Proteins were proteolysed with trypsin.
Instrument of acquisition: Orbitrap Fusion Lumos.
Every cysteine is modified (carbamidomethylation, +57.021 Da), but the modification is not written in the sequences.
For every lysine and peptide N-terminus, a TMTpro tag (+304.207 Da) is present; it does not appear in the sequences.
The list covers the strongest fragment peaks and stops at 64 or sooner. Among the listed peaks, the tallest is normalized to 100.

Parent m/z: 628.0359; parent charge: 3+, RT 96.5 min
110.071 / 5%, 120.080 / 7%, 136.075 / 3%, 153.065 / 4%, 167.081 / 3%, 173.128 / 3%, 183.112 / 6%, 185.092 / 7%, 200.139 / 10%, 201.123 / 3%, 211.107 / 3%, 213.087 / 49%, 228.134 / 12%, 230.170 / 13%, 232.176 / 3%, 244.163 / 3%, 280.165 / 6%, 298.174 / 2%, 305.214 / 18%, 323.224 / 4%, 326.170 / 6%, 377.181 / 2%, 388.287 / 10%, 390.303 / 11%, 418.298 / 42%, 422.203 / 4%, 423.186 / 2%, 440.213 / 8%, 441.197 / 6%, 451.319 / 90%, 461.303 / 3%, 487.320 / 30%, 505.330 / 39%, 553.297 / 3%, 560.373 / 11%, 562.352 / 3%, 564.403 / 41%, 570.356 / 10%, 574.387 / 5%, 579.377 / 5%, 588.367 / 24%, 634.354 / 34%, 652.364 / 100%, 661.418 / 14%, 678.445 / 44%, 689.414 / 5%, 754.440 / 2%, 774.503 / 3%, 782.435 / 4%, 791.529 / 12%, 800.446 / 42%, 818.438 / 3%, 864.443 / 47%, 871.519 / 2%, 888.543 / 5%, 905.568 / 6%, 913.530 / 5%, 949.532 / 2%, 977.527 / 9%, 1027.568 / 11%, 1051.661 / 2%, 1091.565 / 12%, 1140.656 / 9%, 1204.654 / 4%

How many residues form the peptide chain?
The peptide has 11 residues.

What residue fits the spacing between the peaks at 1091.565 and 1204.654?
The gap equals 113.089 and corresponds to leucine or isoleucine (L/I), which has a residue mass of 113.084.

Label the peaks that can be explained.
- y1, 451.319
- y2, 564.403
- y3, 678.445
- y4, 791.529
- y5, 905.568
- b1, 418.298
- b2, 505.330
- b3, 652.364
- b5, 864.443
- b6, 977.527
- b7, 1091.565
- b8, 1204.654
- y3-NH3, 661.418
- y4-NH3, 774.503
- y5-NH3, 888.543
- b2-H2O, 487.320
- b3-CH4SO, 588.367
- b3-H2O, 634.354
- b5-CH4SO, 800.446
- b6-CH4SO, 913.530
- b7-CH4SO, 1027.568
- b8-CH4SO, 1140.656
- a1, 390.303
- a6, 949.532
- int. PD-CO, 185.092
- int. LN-CO, 200.139
- int. PD, 213.087
- int. LN, 228.134
- int. PDL, 326.170
- int. PDLN, 440.213
- int. PDLNL, 553.297
- cleaved tag, 305.214

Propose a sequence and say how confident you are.
ISM(+15.99)PDLNLNLK (prob. 0.99)

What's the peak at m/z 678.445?
What appears at m/z 678.445 is y3, namely the last 3 residues (NLK), charge 1+.